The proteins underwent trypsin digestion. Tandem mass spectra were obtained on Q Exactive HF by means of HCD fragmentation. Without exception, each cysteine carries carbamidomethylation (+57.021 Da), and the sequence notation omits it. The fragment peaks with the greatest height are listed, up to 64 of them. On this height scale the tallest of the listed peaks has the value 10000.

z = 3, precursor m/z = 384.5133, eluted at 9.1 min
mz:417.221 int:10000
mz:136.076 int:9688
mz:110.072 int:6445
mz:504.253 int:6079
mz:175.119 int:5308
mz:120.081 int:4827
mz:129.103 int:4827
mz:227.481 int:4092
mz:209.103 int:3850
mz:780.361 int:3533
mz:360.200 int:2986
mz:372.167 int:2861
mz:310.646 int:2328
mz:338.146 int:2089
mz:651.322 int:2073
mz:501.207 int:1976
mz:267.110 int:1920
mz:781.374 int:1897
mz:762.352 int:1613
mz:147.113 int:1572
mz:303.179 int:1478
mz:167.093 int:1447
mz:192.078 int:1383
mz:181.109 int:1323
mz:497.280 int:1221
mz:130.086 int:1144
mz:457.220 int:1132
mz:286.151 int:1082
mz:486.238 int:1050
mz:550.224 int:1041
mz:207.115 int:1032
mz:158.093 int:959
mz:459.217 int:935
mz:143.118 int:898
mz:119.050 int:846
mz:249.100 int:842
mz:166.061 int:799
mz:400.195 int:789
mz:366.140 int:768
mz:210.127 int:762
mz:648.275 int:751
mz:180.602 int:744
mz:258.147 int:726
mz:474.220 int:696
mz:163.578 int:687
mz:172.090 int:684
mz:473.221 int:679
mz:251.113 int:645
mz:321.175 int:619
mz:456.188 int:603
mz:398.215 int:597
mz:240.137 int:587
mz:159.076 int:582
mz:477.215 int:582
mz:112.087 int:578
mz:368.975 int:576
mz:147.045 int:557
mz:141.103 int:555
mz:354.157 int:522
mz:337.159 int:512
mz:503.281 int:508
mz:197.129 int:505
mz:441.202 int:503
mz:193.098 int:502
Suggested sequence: YAHEFSGGQR (99%)
PTMs: none
Monoisotopic mass: 1150.5156 Da
Matched intensity: 68%
Neutral mass: 1150.518 Da
Fragment annotation:
y4: 417.221
imm Y: 136.076
imm H: 110.072
y5: 504.253
y1: 175.119
imm F: 120.081
AH internal: 209.103
y7: 780.361
y3: 360.200
b3: 372.167
AHE internal: 338.146
y6: 651.322
b4: 501.207
HE internal: 267.110
y7-H2O: 762.352
y2: 303.179
AH-CO internal: 181.109
y2-NH3: 286.151
y5-H2O: 486.238
a2: 207.115
y1-NH3: 158.093
y8(2+): 459.217
HE-H2O internal: 249.100
y4-NH3: 400.195
b5: 648.275
y3(2+): 180.602
y3-NH3(2+): 172.090
imm R-NH3: 112.087
b3-H2O: 354.157